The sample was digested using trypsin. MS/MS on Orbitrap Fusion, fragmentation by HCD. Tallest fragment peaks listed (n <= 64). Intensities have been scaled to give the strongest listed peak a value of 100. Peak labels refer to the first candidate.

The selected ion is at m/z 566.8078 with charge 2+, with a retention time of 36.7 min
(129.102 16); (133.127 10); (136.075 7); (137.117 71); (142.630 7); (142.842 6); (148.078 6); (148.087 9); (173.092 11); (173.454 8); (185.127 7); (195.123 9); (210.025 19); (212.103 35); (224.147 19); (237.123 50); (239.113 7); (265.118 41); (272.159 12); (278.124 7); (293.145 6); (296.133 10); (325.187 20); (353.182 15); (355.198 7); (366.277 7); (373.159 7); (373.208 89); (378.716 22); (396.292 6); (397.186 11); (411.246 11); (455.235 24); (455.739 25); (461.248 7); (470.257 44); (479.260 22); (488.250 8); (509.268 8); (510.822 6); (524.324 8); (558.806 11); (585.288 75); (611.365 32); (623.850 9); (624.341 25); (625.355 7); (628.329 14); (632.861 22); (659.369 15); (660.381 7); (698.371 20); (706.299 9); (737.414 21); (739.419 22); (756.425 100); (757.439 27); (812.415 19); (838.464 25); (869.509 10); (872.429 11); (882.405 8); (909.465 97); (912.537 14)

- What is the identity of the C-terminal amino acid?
  Residue: arginine (R).

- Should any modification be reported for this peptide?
  Yes. The peptide carries the following: a heavy SILAC label on K2 and a heavy SILAC label on R10.

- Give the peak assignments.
  185.127  y(1) +R(+10.01)
272.159  y(2) +S
585.288  y(5) +PSE
293.145  y(5)^2
698.371  y(6) +L
812.415  y(7) +N
909.465  y(8) +P
455.235  y(8)^2
224.147  b(2) +SK(+8.01)
325.187  int. PNL
509.268  int. PNLPS
455.739  y(8)^2 iso1

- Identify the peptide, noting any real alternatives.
  SK(+8.01)PNLPSESR(+10.01) (confident, 99%)

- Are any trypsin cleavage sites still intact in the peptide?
  Zero.

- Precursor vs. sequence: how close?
  Theoretical m/z = 566.8074, thus error = +0.7 ppm.